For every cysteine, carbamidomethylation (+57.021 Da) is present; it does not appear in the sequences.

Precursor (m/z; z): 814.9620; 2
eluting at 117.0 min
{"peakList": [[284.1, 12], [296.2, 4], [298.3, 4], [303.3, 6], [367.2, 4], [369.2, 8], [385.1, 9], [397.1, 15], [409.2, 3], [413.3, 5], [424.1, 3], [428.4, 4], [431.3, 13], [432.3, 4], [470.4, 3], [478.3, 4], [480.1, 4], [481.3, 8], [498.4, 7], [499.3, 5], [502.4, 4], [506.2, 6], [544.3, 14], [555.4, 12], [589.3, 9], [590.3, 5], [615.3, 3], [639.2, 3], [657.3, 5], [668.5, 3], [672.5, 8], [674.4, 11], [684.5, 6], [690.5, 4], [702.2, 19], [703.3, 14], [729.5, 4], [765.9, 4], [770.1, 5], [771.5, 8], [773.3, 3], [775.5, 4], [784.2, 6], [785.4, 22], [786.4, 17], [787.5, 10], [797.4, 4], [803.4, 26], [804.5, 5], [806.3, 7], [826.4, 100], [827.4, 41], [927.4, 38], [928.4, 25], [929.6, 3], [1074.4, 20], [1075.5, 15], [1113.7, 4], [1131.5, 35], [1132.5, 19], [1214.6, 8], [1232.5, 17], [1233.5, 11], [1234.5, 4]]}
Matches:
  VLAITGFTPNALQQR: confident, 99%
Modifications: none | Backbone bonds with an ion: 11 of 14 | From protein: Uncharacterized HTH-type transcriptional regulator YfhH (yfhH, P37767) | Location: 209-223 | Observed mass: 1627.909 Da
Peaks accounted for: b3+ = 284.1, y2+ = 303.3, a4+ = 369.2, b4+ = 397.1, y3+ = 431.3, y3+ 13C = 432.3, a5+ = 470.4, b5-H2O+ = 480.1, b5+ = 498.4, y4+ = 544.3, b6+ = 555.4, y5+ = 615.3, a7+ = 674.4, b7+ = 702.2, y6+ = 729.5, b8-H2O+ = 785.4, b8+ = 803.4, b8+ 13C = 804.5, y7+ = 826.4, y7+ 13C = 827.4, y8+ = 927.4, y8+ 13C = 928.4, y9+ = 1074.4, y9+ 13C = 1075.5, y10+ = 1131.5, y10+ 13C = 1132.5, y11-H2O+ = 1214.6, y11+ = 1232.5, y11+ 13C = 1233.5

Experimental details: The sample was taken from Escherichia coli. The digest was prepared with trypsin. MS2 spectra: CID, acquired on LTQ Orbitrap Elite. The fragment scans are low resolution (about ±0.5 m/z).